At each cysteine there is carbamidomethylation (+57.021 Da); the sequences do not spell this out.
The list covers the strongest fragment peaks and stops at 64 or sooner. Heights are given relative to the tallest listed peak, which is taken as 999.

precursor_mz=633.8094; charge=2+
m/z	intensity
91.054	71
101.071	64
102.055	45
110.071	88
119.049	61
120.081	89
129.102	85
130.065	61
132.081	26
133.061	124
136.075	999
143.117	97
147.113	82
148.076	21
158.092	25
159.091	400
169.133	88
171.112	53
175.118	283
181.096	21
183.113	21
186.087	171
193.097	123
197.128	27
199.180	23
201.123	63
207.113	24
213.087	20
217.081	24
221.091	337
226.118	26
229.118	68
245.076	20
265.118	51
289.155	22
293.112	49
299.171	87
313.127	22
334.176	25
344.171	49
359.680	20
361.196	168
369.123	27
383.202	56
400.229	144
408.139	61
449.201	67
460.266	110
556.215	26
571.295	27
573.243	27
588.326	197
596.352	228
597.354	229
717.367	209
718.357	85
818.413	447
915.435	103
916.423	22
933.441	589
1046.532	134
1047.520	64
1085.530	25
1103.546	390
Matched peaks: 101.071 is imm. Q | 102.055 is imm. E | 136.075 is imm. Y | 143.117 is int(GL-CO) | 158.092 is y1-NH3 | 159.091 is imm. W | 171.112 is int(GL) | 175.118 is y1 | 193.097 is a2 | 201.123 is int(LD-CO) | 217.081 is int(DT) | 221.091 is b2 | 229.118 is int(LD) | 334.176 is b3 | 344.171 is y2-NH3 | 361.196 is y2 | 449.201 is b4 | 460.266 is y3 | 571.295 is y4-NH3 | 588.326 is y4 | 717.367 is y5 | 818.413 is y6 | 915.435 is y7-H2O | 916.423 is y7-NH3 | 933.441 is y7 | 1046.532 is y8 | 1085.530 is y9-H2O | 1103.546 is y9
Top hit: YGLDTEQVWR
Est. probability: 99%
Modifications: none | Chemical formula: C57H83N15O18 | Intensity explained: 69% | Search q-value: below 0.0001 | Organism: Mus musculus | Precursor neutral mass: 1265.604 Da | Order taken from the database: none

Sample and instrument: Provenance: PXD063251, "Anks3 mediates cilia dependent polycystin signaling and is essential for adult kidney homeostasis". Material from Mus musculus was analysed. Anti-Anks3 immunoprecipitation with Protein G magnetic beads; SDS-PAGE, 75 kDa band excised, in-gel reduction, alkylation and trypsin digestion; nanoACQUITY C18 nanoLC, Orbitrap HCD MS/MS, label-free quantitation, triplicate injections. Recorded for this sample: strain: Pkd1 flox/flox; Pax8rtTA; TetOCre; material: primary kidney cell culture; extract: anti-Anks3 immunoprecipitate, 75 kDa gel band. The proteins underwent trypsin digestion. Instrument used: Q Exactive Plus.